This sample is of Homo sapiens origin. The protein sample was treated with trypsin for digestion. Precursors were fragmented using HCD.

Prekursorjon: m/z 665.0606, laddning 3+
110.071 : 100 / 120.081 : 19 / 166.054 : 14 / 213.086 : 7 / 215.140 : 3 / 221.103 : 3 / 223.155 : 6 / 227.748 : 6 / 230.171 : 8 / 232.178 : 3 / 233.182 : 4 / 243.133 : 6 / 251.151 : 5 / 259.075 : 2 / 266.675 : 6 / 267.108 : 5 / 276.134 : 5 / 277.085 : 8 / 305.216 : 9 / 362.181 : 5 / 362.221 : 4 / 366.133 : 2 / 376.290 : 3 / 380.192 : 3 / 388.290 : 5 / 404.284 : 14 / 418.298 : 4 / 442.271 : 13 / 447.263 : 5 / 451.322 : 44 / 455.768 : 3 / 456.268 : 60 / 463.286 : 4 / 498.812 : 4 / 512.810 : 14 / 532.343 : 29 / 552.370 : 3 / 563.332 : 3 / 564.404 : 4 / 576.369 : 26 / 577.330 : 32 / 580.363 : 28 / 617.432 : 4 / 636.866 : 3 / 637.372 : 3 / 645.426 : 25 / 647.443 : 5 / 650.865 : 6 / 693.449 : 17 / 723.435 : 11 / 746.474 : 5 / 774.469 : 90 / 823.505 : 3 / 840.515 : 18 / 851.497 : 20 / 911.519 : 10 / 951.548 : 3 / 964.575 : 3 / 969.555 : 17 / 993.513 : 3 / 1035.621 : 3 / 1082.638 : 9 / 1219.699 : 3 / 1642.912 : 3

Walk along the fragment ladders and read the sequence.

The precursor sits at m/z 665.0606 with charge 3+, so the neutral mass is 1992.160 Da.

The y series is read from the C-terminus and starts from water plus a proton (19.018):
y1 451.322: +432.304 = K(+304.21)
y2 580.363: +129.041 = E
y3 693.449: +113.086 = L/I
y4 840.515: +147.066 = F
y5 969.555: +129.040 = E
y6 1082.638: +113.083 = L/I
y7 1219.699: +137.061 = H
The gap from the last y ion to the whole peptide (MH+) is 773.47, which corresponds to residues not identified by this step

Series: b; read from: N-terminus; start: a proton (1.007):
b1 404.284: +403.277 = V with the terminal +304.21
b2 532.343: +128.059 = Q
b3 645.426: +113.083 = L/I
b4 774.469: +129.043 = E
b5 911.519: +137.050 = H

matched_peptide = [TMTpro]-VQLEHLEFLEK[TMTpro]; calculated_mass = 1992.154 Da. The masses do not tell L from I, so that choice is not read from the ladders.

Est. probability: 99%
Labelled peaks: Imm-H = 110.071; b4 = 774.469; b5²⁺ = 456.268; y1 = 451.322; b7²⁺ = 577.330; b2 = 532.343; y2 = 580.363; b3 = 645.426; Imm-F = 120.081; y4 = 840.515; y3 = 693.449; y5 = 969.555; b6²⁺ = 512.810; b1 = 404.284; b5 = 911.519; y6 = 1082.638; tag ion = 305.216; int LE = 243.133; b8²⁺ = 650.865; int HL-CO = 223.155; int EH = 267.108; int HL = 251.151; b5-H2O²⁺ = 447.263; a4 = 746.474; int LEH-H2O = 362.181; a3 = 617.432; y7 = 1219.699; int LEH = 380.192; a1 = 376.290; y2-NH3 = 563.332; int LE-CO = 215.140; y5-H2O = 951.548